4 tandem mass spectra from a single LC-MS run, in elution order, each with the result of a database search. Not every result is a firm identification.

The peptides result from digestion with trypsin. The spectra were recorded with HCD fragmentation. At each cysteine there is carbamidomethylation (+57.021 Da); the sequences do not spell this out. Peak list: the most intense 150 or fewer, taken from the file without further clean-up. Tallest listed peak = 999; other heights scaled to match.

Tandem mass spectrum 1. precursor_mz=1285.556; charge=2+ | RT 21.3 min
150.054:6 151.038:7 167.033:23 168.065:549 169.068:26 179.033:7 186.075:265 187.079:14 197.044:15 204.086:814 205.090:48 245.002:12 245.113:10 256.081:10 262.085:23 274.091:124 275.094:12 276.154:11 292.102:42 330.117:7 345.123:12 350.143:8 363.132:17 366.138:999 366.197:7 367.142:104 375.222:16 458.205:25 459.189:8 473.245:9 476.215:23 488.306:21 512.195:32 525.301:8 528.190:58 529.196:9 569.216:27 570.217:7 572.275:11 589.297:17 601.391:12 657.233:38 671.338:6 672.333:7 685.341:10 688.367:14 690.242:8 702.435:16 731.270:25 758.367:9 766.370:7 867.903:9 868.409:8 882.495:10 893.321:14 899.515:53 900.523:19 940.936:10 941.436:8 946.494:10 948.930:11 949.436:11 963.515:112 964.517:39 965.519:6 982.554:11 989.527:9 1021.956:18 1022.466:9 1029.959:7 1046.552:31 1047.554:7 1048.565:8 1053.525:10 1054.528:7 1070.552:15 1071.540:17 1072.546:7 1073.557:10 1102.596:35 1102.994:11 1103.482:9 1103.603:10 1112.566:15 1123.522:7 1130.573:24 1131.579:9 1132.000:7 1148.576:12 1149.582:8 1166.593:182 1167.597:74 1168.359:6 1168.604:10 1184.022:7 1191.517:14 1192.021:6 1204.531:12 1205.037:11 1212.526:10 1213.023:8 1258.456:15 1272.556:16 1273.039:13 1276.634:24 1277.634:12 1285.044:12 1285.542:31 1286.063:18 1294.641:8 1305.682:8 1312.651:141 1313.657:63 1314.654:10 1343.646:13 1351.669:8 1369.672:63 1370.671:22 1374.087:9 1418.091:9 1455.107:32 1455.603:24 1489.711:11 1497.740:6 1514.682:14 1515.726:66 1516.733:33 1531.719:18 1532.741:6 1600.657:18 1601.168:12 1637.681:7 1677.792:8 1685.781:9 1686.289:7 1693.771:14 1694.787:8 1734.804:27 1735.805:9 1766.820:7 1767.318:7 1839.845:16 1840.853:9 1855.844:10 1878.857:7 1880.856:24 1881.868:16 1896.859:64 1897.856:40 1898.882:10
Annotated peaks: [(168.065, "HexNAc-2H2O oxonium"), (169.068, "HexNAc-2H2O oxonium isotope"), (186.075, "HexNAc-H2O oxonium"), (187.079, "HexNAc-H2O oxonium isotope"), (204.086, "HexNAc oxonium"), (205.090, "HexNAc oxonium isotope"), (262.085, "b2"), (276.154, "y2"), (345.123, "b3-H2O"), (363.132, "b3"), (366.138, "HexHexNAc oxonium"), (367.142, "HexHexNAc oxonium isotope"), (375.222, "y3"), (458.205, "b4-H2O"), (476.215, "b4"), (488.306, "y4"), (512.195, "HexHexNAcFuc oxonium"), (525.301, "b5-CH4SO"), (528.190, "Hex2HexNAc oxonium"), (529.196, "Hex2HexNAc oxonium isotope"), (572.275, "b5-NH3"), (589.297, "b5"), (601.391, "y5"), (685.341, "Y2++"), (688.367, "b6"), (702.435, "y6"), (963.515, "Y0"), (964.517, "Y0 isotope"), (965.519, "Y0 2nd isotope"), (1166.593, "Y1"), (1167.597, "Y1 isotope"), (1168.604, "Y1 2nd isotope"), (1312.651, "Y1+Fuc"), (1313.657, "Y1+Fuc isotope"), (1314.654, "Y1+Fuc 2nd isotope"), (1369.672, "Y2"), (1370.671, "Y2 isotope"), (1515.726, "Y2+Fuc"), (1516.733, "Y2+Fuc isotope"), (1531.719, "Y3"), (1693.771, "Y4"), (1694.787, "Y4 isotope")]
Proposed peptide: NM[Oxidation]TLLVEK carrying about 1607 Da of N-glycan of unsettled composition
Confidence: 0.90

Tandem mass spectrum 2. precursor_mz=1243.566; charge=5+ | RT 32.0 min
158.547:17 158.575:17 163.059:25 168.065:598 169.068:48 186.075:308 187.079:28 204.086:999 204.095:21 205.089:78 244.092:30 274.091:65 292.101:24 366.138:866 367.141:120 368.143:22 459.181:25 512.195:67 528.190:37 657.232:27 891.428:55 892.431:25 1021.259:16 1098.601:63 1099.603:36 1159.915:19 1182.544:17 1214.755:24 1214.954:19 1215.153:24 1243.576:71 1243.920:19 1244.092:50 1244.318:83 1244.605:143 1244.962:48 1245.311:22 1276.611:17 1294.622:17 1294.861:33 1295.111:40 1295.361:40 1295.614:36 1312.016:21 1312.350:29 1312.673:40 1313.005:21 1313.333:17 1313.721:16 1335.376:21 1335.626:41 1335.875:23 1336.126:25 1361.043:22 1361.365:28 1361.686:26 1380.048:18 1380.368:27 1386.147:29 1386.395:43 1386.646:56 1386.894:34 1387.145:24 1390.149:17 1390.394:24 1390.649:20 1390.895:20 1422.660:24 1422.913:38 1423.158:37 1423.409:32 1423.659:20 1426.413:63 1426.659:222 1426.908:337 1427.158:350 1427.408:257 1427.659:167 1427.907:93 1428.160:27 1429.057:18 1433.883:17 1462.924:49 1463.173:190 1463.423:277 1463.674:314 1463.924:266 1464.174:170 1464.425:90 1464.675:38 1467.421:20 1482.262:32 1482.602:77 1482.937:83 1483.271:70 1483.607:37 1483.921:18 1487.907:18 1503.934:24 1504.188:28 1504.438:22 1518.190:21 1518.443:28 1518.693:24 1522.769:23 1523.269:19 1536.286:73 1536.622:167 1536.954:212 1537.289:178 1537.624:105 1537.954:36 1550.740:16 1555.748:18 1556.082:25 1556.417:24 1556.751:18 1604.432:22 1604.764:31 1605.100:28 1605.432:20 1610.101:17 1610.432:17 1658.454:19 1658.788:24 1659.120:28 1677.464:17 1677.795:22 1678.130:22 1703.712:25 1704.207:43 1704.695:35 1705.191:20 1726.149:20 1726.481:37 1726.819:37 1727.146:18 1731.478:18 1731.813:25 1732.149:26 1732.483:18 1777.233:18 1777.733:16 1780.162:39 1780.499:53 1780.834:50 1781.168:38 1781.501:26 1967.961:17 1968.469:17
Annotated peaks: no assignments
Proposed peptide: no confident match

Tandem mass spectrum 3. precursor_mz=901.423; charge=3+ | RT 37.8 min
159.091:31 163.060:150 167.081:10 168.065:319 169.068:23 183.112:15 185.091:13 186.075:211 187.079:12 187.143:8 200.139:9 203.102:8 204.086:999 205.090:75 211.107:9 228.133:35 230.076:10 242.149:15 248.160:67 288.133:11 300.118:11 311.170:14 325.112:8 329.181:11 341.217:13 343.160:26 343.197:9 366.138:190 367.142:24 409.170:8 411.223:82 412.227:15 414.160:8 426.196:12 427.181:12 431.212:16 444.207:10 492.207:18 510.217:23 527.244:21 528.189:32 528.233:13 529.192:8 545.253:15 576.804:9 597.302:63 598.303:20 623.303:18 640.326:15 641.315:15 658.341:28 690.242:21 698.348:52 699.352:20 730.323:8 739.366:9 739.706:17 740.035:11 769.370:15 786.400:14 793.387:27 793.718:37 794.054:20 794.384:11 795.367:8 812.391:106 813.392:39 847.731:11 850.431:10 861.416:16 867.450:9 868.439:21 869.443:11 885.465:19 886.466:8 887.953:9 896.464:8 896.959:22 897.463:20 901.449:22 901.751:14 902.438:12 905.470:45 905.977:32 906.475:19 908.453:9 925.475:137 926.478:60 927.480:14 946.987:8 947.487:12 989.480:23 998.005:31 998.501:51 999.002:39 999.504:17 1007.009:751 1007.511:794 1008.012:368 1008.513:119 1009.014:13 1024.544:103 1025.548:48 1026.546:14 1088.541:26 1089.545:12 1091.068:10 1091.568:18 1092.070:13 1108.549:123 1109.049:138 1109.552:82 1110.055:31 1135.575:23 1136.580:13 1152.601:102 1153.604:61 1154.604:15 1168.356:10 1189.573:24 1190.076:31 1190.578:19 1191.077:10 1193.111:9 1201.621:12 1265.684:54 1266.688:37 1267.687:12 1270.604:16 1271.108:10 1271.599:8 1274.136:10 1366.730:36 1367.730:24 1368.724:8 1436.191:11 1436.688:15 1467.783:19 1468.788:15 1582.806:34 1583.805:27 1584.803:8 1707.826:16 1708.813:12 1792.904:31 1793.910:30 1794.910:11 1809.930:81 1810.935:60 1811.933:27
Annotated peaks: [(159.091, "imm(W)"), (168.065, "HexNAc-2H2O oxonium"), (169.068, "HexNAc-2H2O oxonium isotope"), (185.091, "internal-TT-H2O"), (186.075, "HexNAc-H2O oxonium"), (187.079, "HexNAc-H2O oxonium isotope"), (203.102, "internal-TT"), (204.086, "HexNAc oxonium"), (205.090, "HexNAc oxonium isotope"), (228.133, "b2"), (230.076, "internal-ND"), (242.149, "internal-LQ"), (248.160, "y2"), (288.133, "internal-TW"), (311.170, "internal-LNT-H2O"), (329.181, "internal-LNT"), (341.217, "internal-LQV"), (343.160, "b3"), (343.197, "internal-TLQ"), (366.138, "HexHexNAc oxonium"), (367.142, "HexHexNAc oxonium isotope"), (411.223, "y3"), (412.227, "y3 isotope"), (426.196, "b4-H2O"), (427.181, "b4-NH3"), (431.212, "internal-DTTL"), (527.244, "b5-H2O"), (528.189, "Hex2HexNAc oxonium"), (528.233, "b5-NH3"), (529.192, "Hex2HexNAc oxonium isotope"), (545.253, "b5"), (597.302, "y4"), (598.303, "y4 isotope"), (640.326, "b6-H2O"), (641.315, "b6-NH3"), (658.341, "b6"), (698.348, "y5"), (699.352, "y5 isotope"), (769.370, "b7-NH3"), (786.400, "b7"), (793.387, "Y3+++"), (793.718, "Y3+++ isotope"), (794.054, "Y3+++ 2nd isotope"), (794.384, "Y3+++ 3rd isotope"), (812.391, "y6"), (813.392, "y6 isotope"), (868.439, "b8-NH3"), (869.443, "b8-NH3 isotope"), (885.465, "b8"), (886.466, "b8 isotope"), (905.470, "Y0++"), (905.977, "Y0++ isotope"), (906.475, "Y0++ 2nd isotope"), (925.475, "y7"), (926.478, "y7 isotope"), (927.480, "y7 2nd isotope"), (1007.009, "Y1++"), (1007.511, "Y1++ isotope"), (1008.012, "Y1++ 2nd isotope"), (1008.513, "Y1++ 3rd isotope"), (1024.544, "y8"), (1025.548, "y8 isotope"), (1026.546, "y8 2nd isotope"), (1108.549, "Y2++"), (1109.049, "Y2++ isotope"), (1109.552, "Y2++ 2nd isotope"), (1110.055, "Y2++ 3rd isotope"), (1135.575, "y9-NH3"), (1136.580, "y9-NH3 isotope"), (1152.601, "y9"), (1153.604, "y9 isotope"), (1154.604, "y9 2nd isotope"), (1189.573, "Y3++"), (1190.076, "Y3++ isotope"), (1190.578, "Y3++ 2nd isotope"), (1191.077, "Y3++ 3rd isotope"), (1265.684, "y10"), (1266.688, "y10 isotope"), (1267.687, "y10 2nd isotope"), (1270.604, "Y4++"), (1271.108, "Y4++ isotope"), (1271.599, "Y4++ 2nd isotope"), (1366.730, "y11"), (1367.730, "y11 isotope"), (1368.724, "y11 2nd isotope"), (1467.783, "y12"), (1468.788, "y12 isotope"), (1582.806, "y13"), (1583.805, "y13 isotope"), (1584.803, "y13 2nd isotope"), (1809.930, "Y0"), (1810.935, "Y0 isotope"), (1811.933, "Y0 2nd isotope")]
Proposed peptide: LN[Glycan:HexNAc2Hex3]DTTLQVLNTWYTK
Confidence: 0.90
Intensity explained: 87%

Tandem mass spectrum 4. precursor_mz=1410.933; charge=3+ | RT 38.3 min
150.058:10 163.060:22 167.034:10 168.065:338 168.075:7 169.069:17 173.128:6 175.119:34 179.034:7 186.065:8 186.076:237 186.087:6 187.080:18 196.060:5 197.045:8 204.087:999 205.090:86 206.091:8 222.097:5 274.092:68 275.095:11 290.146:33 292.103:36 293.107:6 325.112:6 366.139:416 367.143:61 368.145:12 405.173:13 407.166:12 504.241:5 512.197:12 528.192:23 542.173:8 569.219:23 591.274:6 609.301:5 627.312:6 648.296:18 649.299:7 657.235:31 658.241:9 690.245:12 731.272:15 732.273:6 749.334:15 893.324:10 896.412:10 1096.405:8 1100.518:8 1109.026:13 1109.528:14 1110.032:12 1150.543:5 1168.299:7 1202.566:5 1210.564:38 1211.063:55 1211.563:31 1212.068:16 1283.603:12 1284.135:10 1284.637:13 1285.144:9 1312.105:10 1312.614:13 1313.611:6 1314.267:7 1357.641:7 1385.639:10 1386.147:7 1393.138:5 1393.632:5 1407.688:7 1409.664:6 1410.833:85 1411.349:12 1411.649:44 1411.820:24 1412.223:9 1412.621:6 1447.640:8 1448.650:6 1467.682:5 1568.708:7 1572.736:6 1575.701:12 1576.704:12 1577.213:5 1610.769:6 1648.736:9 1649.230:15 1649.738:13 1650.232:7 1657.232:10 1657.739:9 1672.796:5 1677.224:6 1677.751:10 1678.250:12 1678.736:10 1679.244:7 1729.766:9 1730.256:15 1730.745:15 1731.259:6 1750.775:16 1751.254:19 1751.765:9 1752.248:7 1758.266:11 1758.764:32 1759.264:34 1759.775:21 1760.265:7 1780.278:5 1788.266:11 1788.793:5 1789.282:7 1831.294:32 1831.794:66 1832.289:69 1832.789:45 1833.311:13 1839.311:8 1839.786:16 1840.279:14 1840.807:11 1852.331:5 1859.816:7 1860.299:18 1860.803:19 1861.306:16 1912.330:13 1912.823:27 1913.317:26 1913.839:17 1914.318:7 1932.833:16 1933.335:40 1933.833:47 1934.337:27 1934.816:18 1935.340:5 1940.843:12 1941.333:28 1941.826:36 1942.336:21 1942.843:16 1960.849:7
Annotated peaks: [(168.065, "HexNAc-2H2O oxonium"), (169.069, "HexNAc-2H2O oxonium isotope"), (175.119, "y1"), (186.076, "HexNAc-H2O oxonium"), (187.080, "HexNAc-H2O oxonium isotope"), (204.087, "HexNAc oxonium"), (205.090, "HexNAc oxonium isotope"), (206.091, "HexNAc oxonium 2nd isotope"), (290.146, "y2"), (366.139, "HexHexNAc oxonium"), (367.143, "HexHexNAc oxonium isotope"), (368.145, "HexHexNAc oxonium 2nd isotope"), (405.173, "y3"), (512.197, "HexHexNAcFuc oxonium"), (528.192, "Hex2HexNAc oxonium"), (648.296, "y6"), (649.299, "y6 isotope"), (896.412, "y8"), (1109.026, "Y0++"), (1109.528, "Y0++ isotope"), (1110.032, "Y0++ 2nd isotope"), (1210.564, "Y1++"), (1211.063, "Y1++ isotope"), (1211.563, "Y1++ 2nd isotope"), (1212.068, "Y1++ 3rd isotope"), (1283.603, "Y1+Fuc++"), (1312.105, "Y2++"), (1312.614, "Y2++ isotope")]
Proposed peptide: SLGSGGSVSQLFSNFTGSVDDR with an N-glycan of about 2013 Da, composition not settled, taking the precursor as the M+1 isotope peak
Confidence: 0.90